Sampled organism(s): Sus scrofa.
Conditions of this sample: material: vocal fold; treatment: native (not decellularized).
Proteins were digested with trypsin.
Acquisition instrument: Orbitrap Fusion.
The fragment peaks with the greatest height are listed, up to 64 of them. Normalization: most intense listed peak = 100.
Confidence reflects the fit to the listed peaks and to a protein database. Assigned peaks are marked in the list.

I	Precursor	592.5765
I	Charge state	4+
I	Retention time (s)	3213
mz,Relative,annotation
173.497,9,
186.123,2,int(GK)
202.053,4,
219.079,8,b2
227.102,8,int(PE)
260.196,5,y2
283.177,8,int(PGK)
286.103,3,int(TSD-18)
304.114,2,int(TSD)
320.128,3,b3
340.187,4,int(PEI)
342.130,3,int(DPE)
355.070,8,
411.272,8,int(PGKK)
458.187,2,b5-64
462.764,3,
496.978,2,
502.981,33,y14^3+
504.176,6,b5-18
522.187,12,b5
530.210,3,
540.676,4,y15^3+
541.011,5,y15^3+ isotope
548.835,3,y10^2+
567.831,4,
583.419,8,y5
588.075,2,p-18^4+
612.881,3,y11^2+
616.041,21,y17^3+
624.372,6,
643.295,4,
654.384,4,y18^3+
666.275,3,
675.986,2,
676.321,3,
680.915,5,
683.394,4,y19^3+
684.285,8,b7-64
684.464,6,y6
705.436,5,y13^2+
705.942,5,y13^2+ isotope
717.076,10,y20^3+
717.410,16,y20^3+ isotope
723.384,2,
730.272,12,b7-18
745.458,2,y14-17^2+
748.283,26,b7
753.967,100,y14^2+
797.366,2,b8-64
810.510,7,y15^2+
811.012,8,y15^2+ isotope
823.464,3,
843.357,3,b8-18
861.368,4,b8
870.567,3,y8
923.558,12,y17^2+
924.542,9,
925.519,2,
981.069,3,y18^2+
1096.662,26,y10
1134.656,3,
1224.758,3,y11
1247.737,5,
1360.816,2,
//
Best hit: AM(+15.99)TSDPEIPGKKPESVTPLILK 99%
Bonds covered: 13 of 21
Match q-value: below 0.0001
Observed mass: 2366.277 Da
Residues the ladder does not order: A1-M2, P6-E7, G10-K11, P13-E14, S15-V16, P18-I20, L21-K22